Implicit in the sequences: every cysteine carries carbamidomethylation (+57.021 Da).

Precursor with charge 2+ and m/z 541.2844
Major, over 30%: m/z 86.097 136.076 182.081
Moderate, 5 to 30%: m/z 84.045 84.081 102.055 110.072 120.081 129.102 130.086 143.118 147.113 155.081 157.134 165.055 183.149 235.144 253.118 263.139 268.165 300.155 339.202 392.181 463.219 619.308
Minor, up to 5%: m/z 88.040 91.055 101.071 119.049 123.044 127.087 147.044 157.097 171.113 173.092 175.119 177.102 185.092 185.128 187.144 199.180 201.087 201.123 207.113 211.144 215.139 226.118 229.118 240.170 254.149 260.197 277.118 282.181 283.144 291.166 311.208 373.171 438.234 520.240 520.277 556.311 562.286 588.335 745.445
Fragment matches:
  84.045 imm(E-H2O)
  86.097 imm(L/I)
  102.055 imm(E)
  127.087 internal GP-CO
  129.102 internal VG-CO
  136.076 imm(Y)
  143.118 internal AV-CO
  155.081 internal GP
  157.097 internal VG
  157.134 internal LA-CO
  171.113 internal AV
  173.092 internal EA-CO
  182.081 y1
  183.149 internal PL-CO
  185.128 internal LA
  201.087 internal EA
  201.123 internal VE-CO
  211.144 internal PL
  229.118 internal VE
  235.144 a2
  253.118 y2
  254.149 internal VGP
  263.139 b2
  268.165 internal GPL
  282.181 internal PLA
  300.155 internal VEA
  339.202 internal GPLA
  392.181 b3
  463.219 b4
  520.277 y5
  562.286 b5
  619.308 b6
What it could be: {"YVEAVGPLAY": "99%"}
Modified residues: none
Elemental formula: C52H76N10O15
Monoisotopic mass: 1080.5492 Da
Precursor mass error: +4.7 ppm
Bond coverage: 7 of 9
Protein: O-acetylhomoserine/O-acetylserine sulfhydrylase (Cthe_1842, A3DGI4)
Protein positions: 251-260
Organism: Acetivibrio thermocellus
Order not fixed by the main ion series: Y1-V2, P7-L8

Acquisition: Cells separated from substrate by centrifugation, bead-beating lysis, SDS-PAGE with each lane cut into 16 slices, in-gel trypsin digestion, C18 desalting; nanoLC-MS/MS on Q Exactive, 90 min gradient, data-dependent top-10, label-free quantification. Conditions of this sample: organism: SEM1b microbial consortium (Ruminiclostridium thermocellum, Coprothermobacter proteolyticus, Methanothermobacter thermautotrophicus and others); material: cells from culture; medium: spruce cellulose medium; time: 23 h. Peptides were produced with trypsin as the protease. Fragment spectra were generated by HCD and measured on Q Exactive.